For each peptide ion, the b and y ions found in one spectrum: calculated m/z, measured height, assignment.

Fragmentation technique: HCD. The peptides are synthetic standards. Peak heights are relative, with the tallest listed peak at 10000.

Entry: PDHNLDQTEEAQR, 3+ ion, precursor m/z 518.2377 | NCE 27
175.119  1293 = y1; 213.087  693 = b2
232.598  486 = b4++; 289.140  830 = b5++
303.178  916 = y2; 316.654  684 = y5++
346.654  6421 = b6++; 350.146  775 = b3
367.177  1758 = y6++; 374.215  4707 = y3
410.683  4148 = b7++; 431.207  921 = y7++
461.207  2827 = b8++; 464.189  1700 = b4
503.257  10000 = y4; 525.728  1410 = b9++
577.273  2334 = b5; 590.249  1040 = b10++
625.768  524 = b11++; 632.300  8853 = y5
692.300  4475 = b6; 733.348  6162 = y6
820.358  2263 = b7; 861.406  1414 = y7
921.406  882 = b8; 976.433  612 = y8

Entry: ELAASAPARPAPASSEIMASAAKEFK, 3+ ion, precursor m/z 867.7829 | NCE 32
147.113  2280 = y1; 243.134  7529 = b2
294.181  2983 = y2; 314.171  5908 = b3
385.208  1646 = b4; 390.716  529 = y7++
423.224  1984 = y3; 426.235  1039 = y8++
472.240  591 = b5; 491.755  1081 = y9++
518.283  559 = b11++; 543.277  1025 = b6
548.297  633 = y10++; 551.319  1549 = y4
602.328  581 = b13++; 640.330  1076 = b7
656.334  8076 = y12++; 693.393  1729 = y6
753.881  674 = b16++; 780.425  4119 = y7
783.895  1129 = y15++; 810.423  489 = b17++
851.462  5493 = y8; 867.468  6084 = b9
867.940  10000 = y17++; 981.509  639 = y19++
982.503  6680 = y9; 1030.036  9233 = y20++
1035.558  2502 = b11; 1065.554  4500 = y21++
1095.587  2927 = y10; 1109.070  7866 = y22++
1144.589  6206 = y23++; 1154.584  623 = b24++
1180.107  7539 = y24++; 1203.648  782 = b13
1224.629  502 = y11; 1236.649  619 = y25++
1398.693  515 = y13; 1506.755  1602 = b16

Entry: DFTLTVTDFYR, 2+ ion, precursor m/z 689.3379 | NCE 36
175.119  8813 = y1; 263.103  5156 = b2
364.150  3215 = b3; 485.251  4661 = y3
701.325  3315 = y5; 800.394  2881 = y6
901.441  10000 = y7; 1014.525  2844 = y8

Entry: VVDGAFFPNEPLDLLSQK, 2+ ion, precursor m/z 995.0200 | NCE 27
147.113  163 = y1; 199.144  369 = b2
275.171  165 = y2; 314.171  277 = b3
362.203  945 = y3; 371.193  241 = b4
442.230  1099 = b5; 475.287  604 = y4
588.372  847 = y5; 589.298  1589 = b6
627.340  1379 = y11++; 700.875  922 = y12++
703.398  461 = y6; 736.366  1158 = b7
809.927  34 = y14++; 816.483  74 = y7
833.419  38 = b8; 913.535  1882 = y8
1042.578  412 = y9; 1076.505  199 = b10
1156.621  504 = y10; 1253.674  10000 = y11
1400.742  2683 = y12; 1547.810  1279 = y13
1618.848  116 = y14; 1675.869  81 = y15
1790.896  141 = y16

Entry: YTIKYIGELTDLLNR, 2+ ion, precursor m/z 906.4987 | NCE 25
175.119  648 = y1; 265.118  1343 = b2
289.162  811 = y2; 378.202  523 = b3
402.246  740 = y3; 506.297  2269 = b4
515.330  2751 = y4; 630.357  845 = y5
653.854  162 = y11++; 669.361  4587 = b5
717.901  4753 = y12++; 731.405  2006 = y6
774.443  2971 = y13++; 782.445  4666 = b6
824.967  690 = y14++; 839.466  771 = b7
844.489  1910 = y7; 968.509  914 = b8
973.531  1682 = y8; 1030.553  10000 = y9
1081.593  755 = b9; 1143.637  6636 = y10
1182.641  330 = b10; 1297.667  1030 = b11
1306.700  7700 = y11; 1410.751  258 = b12
1434.795  1187 = y12; 1523.836  262 = b13
1547.879  221 = y13; 1637.879  150 = b14

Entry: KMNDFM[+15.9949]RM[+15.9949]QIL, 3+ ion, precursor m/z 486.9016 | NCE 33
132.102  10000 = y1; 245.186  1483 = y2
260.143  405 = b2; 374.186  447 = b3
392.162  127 = b6++; 470.212  1288 = b7++
489.213  3970 = b4; 543.730  3275 = b8++
607.759  4947 = b9++; 636.281  699 = b5
664.301  473 = b10++

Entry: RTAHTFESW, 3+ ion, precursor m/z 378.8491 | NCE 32
205.097  3660 = y1; 233.630  8237 = b4++
258.156  469 = b2; 284.154  10000 = b5++
292.129  735 = y2; 329.193  5342 = b3
357.688  1301 = b6++; 422.209  1215 = b7++
466.252  8447 = b4; 567.300  2783 = b5

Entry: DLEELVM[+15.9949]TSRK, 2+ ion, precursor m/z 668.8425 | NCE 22
147.113  1571 = y1; 229.118  5972 = b2
303.214  1483 = y2; 358.161  4546 = b3
390.246  1094 = y3; 425.744  622 = y7++
487.203  6523 = b4; 490.266  4409 = y8++
491.294  3518 = y4; 554.787  9526 = y9++
595.790  483 = b10++; 600.288  5547 = b5
611.329  10000 = y10++; 638.329  8530 = y5
699.356  3225 = b6; 737.397  9214 = y6
846.391  1302 = b7; 850.482  5215 = y7
947.439  534 = b8; 979.524  4673 = y8
1108.567  3091 = y9; 1190.572  2041 = b10